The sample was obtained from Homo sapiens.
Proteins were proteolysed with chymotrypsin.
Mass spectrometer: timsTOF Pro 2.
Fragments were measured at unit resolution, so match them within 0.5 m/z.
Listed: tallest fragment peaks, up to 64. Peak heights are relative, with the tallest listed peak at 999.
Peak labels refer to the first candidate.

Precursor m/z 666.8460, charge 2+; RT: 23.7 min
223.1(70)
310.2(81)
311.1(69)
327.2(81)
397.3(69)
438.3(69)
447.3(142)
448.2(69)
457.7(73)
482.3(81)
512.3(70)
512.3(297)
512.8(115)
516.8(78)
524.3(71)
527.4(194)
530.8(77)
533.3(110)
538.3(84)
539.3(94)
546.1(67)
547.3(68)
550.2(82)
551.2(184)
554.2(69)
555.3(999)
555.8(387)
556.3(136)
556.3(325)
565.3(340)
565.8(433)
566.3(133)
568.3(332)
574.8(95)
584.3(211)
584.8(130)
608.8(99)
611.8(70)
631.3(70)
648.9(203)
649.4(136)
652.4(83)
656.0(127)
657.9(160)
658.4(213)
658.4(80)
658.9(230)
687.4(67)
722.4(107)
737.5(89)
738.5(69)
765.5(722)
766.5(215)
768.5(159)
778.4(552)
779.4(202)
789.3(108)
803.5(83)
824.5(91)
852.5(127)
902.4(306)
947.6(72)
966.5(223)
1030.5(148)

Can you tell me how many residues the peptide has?
13 amino acid residues.

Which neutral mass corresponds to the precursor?
1331.677 Da, i.e. (m/z − 1.00728) × 2.

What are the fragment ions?
y2 223.1
y6 568.3
y8 778.4
b3 327.2
b5 555.3
b6 652.4
b7 765.5
b8 852.5
b9 966.5
b10 2+ 512.3
b11 2+ 555.8
b12 2+ 584.3
y6-H2O 550.2
y6-NH3 551.2
b4-H2O 438.3
b5-NH3 538.3
a5 527.4
a7 737.5
a8 824.5
y3 or b3-NH3 310.2
parent-H2O 2+ 657.9
b7 isotope 766.5
y8 isotope 779.4

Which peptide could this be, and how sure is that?
LGREVPISNGSGF
Est. probability: 99%